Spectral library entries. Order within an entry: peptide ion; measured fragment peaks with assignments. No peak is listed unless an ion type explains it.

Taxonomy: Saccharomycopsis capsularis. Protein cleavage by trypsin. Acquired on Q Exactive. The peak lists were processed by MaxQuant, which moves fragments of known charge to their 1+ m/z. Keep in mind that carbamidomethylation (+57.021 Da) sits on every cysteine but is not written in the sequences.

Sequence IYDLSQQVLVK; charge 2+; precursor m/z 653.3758
[
101.0710 ... 7 (imm. Q)
129.1017 ... 27 (y1-H2O)
130.0857 ... 19 (y1-NH3)
136.0751 ... 100 (imm. Y)
147.1120 ... 29 (y1)
173.1278 ... 12 (int LS-CO)
183.1124 ... 7 (int LS-H2O)
185.1640 ... 21 (int VL-CO)
200.1383 ... 16 (int QV-CO)
201.1218 ... 15 (int LS)
213.1586 ... 27 (int VL)
228.1329 ... 8 (int QV)
229.1161 ... 7 (int DL)
246.1801 ... 8 (y2)
249.1586 ... 66 (a2)
277.1533 ... 16 (b2)
279.0958 ... 8 (int YD)
344.1537 ... 6 (int SQQ)
359.2637 ... 12 (y3)
392.1789 ... 26 (b3)
458.3311 ... 6 (y4)
801.4756 ... 20 (y7)
914.5682 ... 8 (y8)
1029.5923 ... 25 (y9)
]
Match probability: 99%